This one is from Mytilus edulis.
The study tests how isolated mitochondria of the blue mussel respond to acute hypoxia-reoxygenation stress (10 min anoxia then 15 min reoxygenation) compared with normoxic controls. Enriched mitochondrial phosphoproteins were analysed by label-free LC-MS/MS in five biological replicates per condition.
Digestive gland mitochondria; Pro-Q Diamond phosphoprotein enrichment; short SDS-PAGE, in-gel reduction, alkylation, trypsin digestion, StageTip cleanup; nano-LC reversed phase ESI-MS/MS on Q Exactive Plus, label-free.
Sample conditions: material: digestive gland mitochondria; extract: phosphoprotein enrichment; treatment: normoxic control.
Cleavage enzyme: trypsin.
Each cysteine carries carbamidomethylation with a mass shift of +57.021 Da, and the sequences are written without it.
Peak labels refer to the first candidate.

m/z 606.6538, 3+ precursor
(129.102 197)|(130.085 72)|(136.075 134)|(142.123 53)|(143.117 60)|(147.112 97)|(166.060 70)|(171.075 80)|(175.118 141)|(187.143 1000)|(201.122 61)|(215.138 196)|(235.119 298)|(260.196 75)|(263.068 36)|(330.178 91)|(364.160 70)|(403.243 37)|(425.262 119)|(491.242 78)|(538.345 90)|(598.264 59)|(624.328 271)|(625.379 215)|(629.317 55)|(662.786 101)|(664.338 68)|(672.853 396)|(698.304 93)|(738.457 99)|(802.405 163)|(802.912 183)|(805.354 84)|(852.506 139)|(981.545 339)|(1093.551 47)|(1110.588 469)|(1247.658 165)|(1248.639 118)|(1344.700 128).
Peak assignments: y1 +R = 175.118; y3 +HI = 425.262; y4 +L = 538.345; y5 +S = 625.379; y6 +L = 738.457; y7 +N = 852.506; y8 +E = 981.545; y9 +E = 1110.588; y10 +H = 1247.658; y10^2 = 624.328; y11 +P = 1344.700; y11^2 = 672.853; y14^2 +TSA = 802.405; b2 +TL = 215.138; y9-NH3 = 1093.551; y11-NH3^2 = 664.338; a2 = 187.143; int(LS) = 201.122; int(PH) = 235.119; int(PHE) = 364.160; y14^2+i = 802.912
Peptide candidates:
- TLTSAPHEENLSLHIR [almost certain, 99%]
Chemical formula: C78H128N24O26; Calculated monoisotopic mass: 1816.9432 Da; Precursor mass error: -2.0 ppm; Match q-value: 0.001; From protein: DUOX (MEDL_49121, A0A8S3TS27); Residues: 822-837; Protein's organism: Mytilus edulis; Residues the ladder does not order: T1-L2, T3-A5, H14-I15